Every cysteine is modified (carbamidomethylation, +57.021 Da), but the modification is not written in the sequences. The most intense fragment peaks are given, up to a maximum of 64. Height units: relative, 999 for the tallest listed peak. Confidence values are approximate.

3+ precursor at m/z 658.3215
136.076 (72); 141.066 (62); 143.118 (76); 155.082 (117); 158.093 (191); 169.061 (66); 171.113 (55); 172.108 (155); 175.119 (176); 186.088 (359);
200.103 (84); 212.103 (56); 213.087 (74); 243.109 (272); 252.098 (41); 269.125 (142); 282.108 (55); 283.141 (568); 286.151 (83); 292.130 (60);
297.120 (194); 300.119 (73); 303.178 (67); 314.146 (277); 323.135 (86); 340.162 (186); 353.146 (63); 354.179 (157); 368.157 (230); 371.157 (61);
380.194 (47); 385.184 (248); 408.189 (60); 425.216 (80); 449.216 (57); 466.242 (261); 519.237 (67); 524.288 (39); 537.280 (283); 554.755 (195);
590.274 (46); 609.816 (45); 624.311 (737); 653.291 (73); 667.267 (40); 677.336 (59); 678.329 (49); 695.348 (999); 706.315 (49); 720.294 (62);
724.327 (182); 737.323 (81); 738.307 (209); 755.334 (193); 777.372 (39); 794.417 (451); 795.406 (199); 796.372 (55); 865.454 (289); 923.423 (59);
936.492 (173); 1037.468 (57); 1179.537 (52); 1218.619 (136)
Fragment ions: y1 +R (175.119) | y2 +Q (303.178) | y3 +Y (466.242) | y4 +A (537.280) | y5 +S (624.311) | y6 +A (695.348) | y7 +V (794.417) | y8 +A (865.454) | y9 +A (936.492) | y12 +PGQ (1218.619) | y12++ (609.816) | b2 +NA (186.088) | b3 +G (243.109) | b4 +A (314.146) | b5 +A (385.184) | b9 (755.334) | b12 +PGQ (1037.468) | b14 +AA (1179.537) | y2-NH3 (286.151) | y3-NH3 (449.216) | y6-H2O (677.336) | y6-NH3 (678.329) | b2-NH3 (169.061) | b4-NH3 (297.120) | b5-NH3 (368.157) | b8-NH3 (667.267) | b9-H2O (737.323) | b9-NH3 (738.307) | a2 (158.093) | AV-CO internal (143.118) | PG internal (155.082) | AV internal (171.113) | QA-CO internal (172.108) | QA internal (200.103) | PD internal (213.087) | PDS-H2O internal (282.108) | PGQ internal (283.141) | YQ internal (292.130) | PDS internal (300.119) | APGQ internal (354.179) | APDS internal (371.157) | PGQAA internal (425.216) | PGQAAV internal (524.288) | immonium Y (136.076)
Interpretation: NAGAAPDSAPGQAAVASAYQR - 0.99
Calculated monoisotopic mass: 1971.9399 Da
Explained intensity: 82%
Backbone bonds with an ion: 14 of 20
Protein's organism: Homo sapiens
Observed mass: 1971.943 Da

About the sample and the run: Organism of origin: Homo sapiens. Fragmentation by HCD.